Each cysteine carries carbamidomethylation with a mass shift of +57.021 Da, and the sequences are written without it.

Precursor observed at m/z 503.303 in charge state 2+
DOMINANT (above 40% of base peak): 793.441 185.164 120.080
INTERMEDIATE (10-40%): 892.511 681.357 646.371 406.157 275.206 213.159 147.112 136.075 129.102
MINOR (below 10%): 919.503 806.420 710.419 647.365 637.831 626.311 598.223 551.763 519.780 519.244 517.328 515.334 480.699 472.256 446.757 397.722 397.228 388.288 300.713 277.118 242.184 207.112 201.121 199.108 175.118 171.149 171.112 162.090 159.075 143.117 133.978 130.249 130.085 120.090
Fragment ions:
mz,ion
147.112,y(1) +K
275.206,y(2) +K
388.288,y(3) +L
517.328,y(4) +E
646.371,y(5) +E
793.441,y(6) +F
397.228,y(6)²⁺
892.511,y(7) +V
446.757,y(7)²⁺
213.159,b(2) +LV
129.102,y(1)-H2O
130.085,y(1)-NH3
185.164,a(2)
242.184,int LK
277.118,int FE
406.157,int FEE
519.244,int FEEL
120.080,F immonium
Call: LVFEELKK
Confidence: almost certain
Modified residues: none | Share of listed intensity explained: 76% | Cleavages seen: 7 of 7 | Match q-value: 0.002 | Protein: Translation initiation factor eIF2B subunit alpha (ZK1098.4, P34604) | Observed mass: 1004.591 Da | Order not fixed by the main ion series: none

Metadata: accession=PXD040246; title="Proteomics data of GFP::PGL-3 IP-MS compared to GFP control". Sample organism: Caenorhabditis elegans. Digestion enzyme: trypsin. Tandem mass spectra were obtained on Orbitrap Exploris 480 by means of HCD fragmentation.